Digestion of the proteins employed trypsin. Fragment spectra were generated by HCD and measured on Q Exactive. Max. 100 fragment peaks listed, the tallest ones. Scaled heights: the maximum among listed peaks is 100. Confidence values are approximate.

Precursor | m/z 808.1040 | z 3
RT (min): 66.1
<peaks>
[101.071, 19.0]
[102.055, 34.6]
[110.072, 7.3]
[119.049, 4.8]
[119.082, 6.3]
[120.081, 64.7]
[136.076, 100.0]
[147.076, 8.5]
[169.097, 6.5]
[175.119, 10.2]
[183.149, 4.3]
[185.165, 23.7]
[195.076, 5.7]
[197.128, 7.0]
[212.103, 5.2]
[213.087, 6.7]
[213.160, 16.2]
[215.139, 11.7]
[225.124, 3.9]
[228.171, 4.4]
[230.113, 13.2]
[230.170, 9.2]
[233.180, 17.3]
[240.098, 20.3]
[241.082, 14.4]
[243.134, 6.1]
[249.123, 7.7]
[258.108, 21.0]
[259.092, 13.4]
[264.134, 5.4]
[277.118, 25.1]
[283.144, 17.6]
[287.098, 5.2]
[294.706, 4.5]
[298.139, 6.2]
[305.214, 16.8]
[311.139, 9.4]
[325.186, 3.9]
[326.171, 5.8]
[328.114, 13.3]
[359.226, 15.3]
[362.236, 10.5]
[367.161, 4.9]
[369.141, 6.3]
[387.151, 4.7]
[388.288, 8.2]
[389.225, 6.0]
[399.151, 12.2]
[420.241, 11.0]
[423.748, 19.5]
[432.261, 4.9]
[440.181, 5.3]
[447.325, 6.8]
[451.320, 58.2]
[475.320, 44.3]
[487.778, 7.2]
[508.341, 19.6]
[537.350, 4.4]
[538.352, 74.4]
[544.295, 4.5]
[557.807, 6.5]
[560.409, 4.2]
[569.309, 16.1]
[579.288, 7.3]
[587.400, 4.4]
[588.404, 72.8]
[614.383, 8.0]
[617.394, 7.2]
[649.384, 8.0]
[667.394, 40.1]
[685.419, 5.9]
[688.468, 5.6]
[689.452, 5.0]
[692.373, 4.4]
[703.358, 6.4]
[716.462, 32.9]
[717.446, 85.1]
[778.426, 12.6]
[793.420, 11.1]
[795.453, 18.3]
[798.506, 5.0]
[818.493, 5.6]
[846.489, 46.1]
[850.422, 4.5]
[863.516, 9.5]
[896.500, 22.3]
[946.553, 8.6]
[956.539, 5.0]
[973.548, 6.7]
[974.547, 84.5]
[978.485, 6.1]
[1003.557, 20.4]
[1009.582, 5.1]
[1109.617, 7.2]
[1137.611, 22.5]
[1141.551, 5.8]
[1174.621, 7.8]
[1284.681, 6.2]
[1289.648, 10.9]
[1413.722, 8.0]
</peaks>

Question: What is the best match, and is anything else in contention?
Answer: [+304.2071]-GLLEEQYFELTQESK[+304.2071] [firm]

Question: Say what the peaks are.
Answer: immonium Q (101.071), immonium E (102.055), immonium F (120.081), immonium Y (136.076), int(LT-H2O) (197.128), int(TQ-H2O) (212.103), int(LT) (215.139), int(LE-H2O) (225.124), int(TQ) (230.113), int(EQ-H2O) (240.098), int(EE-H2O) (241.082), int(LE) (243.134), int(FE-CO) (249.123), int(EQ) (258.108), int(EE) (259.092), int(FE) (277.118), int(YF-CO) (283.144), whole tag (305.214), int(YF) (311.139), b1 (362.236), int(EEQ-H2O) (369.141), int(EEQ) (387.151), y4-H2O++ (389.225), int(YFE) (440.181), a2 (447.325), y1 (451.320), b2 (475.320), y2 (538.352), a3 (560.409), b3 (588.404), y3-H2O (649.384), y3 (667.394), a4 (689.452), b4 (717.446), y4-NH3 (778.426), y4 (795.453), a5 (818.493), b5 (846.489), y5 (896.500), a6 (946.553), b6-H2O (956.539), b6 (974.547), y6 (1009.582), a7 (1109.617), b7 (1137.611), b8 (1284.681), b9 (1413.722)

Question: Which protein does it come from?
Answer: Rho-associated protein kinase 1 (ROCK1, Q13464), residues 907 to 921.

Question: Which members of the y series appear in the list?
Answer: y1, y2, y3, y4, y5 and y6.